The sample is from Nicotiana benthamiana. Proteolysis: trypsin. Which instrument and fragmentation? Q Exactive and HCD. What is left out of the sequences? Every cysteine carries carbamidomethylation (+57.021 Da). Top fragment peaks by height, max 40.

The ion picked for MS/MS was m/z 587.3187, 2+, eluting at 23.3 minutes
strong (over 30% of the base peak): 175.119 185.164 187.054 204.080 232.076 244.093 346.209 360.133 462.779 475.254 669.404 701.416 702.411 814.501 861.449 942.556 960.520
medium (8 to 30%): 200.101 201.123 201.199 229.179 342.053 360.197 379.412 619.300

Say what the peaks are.
y4 (346.21), y5 (475.25), y7 (701.42), y8 (814.50), y9 (942.56), b2 (232.08), b3 (360.13), y2-17 (201.12), y9-18^2+ (462.78), a2 (204.08), int. AQ (200.10)

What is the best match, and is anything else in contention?
CAQILLEAGAK, 0.99